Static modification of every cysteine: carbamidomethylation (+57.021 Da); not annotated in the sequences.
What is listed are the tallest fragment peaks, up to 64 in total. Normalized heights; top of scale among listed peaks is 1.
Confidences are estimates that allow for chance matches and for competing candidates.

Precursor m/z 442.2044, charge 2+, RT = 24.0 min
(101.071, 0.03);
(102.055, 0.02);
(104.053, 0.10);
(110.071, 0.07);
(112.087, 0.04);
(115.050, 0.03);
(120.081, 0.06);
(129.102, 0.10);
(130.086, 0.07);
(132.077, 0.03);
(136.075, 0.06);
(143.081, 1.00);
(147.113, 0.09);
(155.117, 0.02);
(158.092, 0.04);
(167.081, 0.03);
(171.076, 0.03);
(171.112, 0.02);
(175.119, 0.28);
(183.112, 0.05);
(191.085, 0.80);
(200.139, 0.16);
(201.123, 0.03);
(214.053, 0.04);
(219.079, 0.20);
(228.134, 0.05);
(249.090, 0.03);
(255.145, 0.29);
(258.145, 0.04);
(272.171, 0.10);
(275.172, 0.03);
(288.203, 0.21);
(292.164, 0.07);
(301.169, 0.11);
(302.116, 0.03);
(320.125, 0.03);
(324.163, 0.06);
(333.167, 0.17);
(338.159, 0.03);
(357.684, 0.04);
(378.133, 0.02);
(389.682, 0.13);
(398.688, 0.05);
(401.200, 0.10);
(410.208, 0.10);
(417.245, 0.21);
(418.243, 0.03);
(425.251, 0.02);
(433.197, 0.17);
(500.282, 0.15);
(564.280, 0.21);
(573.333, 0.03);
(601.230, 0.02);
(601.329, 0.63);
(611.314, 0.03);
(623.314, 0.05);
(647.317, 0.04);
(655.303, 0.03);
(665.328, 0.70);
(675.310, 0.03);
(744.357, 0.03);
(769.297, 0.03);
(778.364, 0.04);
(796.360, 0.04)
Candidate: SMTM(+15.99)EIR (99%)
Chemical formula: C34H62N10O13S2 | Error: +0.4 ppm | Matched intensity: 59% | Cleavages seen: 6 of 6 | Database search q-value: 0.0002 | Source protein: Succinate dehydrogenase [ubiquinone] flavoprotein subunit, mitochondrial (AXG93_4142s1350, A0A176WLL3) | Position in protein: 346-352 | Taxon: Marchantia polymorpha | Neutral mass: 882.394 Da | Residues whose order the peaks leave open: none
Peak identities: [(191.085, "a2"), (665.328, "y5"), (601.329, "y5-64"), (175.119, "y1"), (564.280, "y4"), (288.203, "y2"), (417.245, "y3"), (219.079, "b2"), (433.197, "p-18^2+"), (333.167, "y5^2+"), (500.282, "y4-64"), (389.682, "y6-18^2+"), (301.169, "y5-64^2+"), (104.053, "imm. M"), (324.163, "y5-18^2+"), (398.688, "y6^2+"), (647.317, "y5-18"), (158.092, "y1-17"), (112.087, "imm. R-17"), (778.364, "y6-18"), (249.090, "int TM(+15.99)"), (320.125, "b3"), (302.116, "b3-18"), (102.055, "imm. E"), (378.133, "int TM(+15.99)E")]

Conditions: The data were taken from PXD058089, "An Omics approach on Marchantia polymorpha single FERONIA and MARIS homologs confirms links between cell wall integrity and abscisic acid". The analysed material came from Marchantia polymorpha. Recorded for this sample: run type: fraction series; material: thallus with rhizoids; pooled conditions: Tak-1, Tak-2, Mpfer-1, Mpmri-1; extract: strong cation exchange fractionation; fraction: SCX fraction 7. Protein digestion was performed with trypsin. Mass spectrometer Q Exactive Plus, fragmentation HCD.